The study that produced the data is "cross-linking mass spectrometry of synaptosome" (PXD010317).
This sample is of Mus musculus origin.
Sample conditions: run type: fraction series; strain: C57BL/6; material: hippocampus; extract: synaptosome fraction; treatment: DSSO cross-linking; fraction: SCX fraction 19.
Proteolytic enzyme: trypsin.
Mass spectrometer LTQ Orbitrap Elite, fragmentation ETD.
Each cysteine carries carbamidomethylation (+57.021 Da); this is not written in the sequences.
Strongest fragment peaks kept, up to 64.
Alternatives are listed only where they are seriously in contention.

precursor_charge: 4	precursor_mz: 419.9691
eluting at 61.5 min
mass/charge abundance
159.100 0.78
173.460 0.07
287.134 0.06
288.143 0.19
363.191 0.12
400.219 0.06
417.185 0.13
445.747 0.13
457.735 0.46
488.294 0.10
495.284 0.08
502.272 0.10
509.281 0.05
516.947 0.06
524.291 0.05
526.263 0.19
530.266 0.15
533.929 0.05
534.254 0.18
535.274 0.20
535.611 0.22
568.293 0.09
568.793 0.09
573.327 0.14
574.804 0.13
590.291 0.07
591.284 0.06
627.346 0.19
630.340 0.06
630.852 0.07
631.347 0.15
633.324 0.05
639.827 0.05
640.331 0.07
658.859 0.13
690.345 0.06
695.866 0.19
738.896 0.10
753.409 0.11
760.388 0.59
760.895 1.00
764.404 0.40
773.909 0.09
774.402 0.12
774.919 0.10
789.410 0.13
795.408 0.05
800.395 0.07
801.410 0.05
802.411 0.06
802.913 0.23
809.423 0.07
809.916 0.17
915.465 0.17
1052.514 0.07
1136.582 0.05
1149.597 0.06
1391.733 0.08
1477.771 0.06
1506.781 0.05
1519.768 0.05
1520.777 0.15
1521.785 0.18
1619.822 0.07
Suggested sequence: GDPIVQHRPMLEER [firm]
PTMs: none; Elemental formula: C71H117N23O22S; Theoretical neutral mass: 1675.8464 Da; Error: +0.5 ppm; Share of listed intensity explained: 62%; Cleavages seen: 11 of 13; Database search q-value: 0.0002; Source protein: Signal transducer and activator of transcription 3 (Stat3, P42227); Species: Mus musculus; Precursor neutral mass: 1675.847 Da; Stretches of unproven order: D2-P3, R8-P9
Peak assignments:
  159.100 z1
  287.134 c3
  288.143 z2
  400.219 c4
  417.185 z3
  457.735 z7++
  509.281 c9++
  526.263 z8++
  530.266 z4
  535.274 z13+++
  535.611 z13+++ isotope
  574.804 c10++
  590.291 z9++
  627.346 c6
  631.347 c11++
  639.827 z10++
  640.331 z10++ isotope
  695.866 c12++
  760.388 c13++
  760.895 c13++ isotope
  764.404 c7
  802.411 z13++
  915.465 z7+H
  1391.733 z11
  1519.768 c13
  1619.822 y13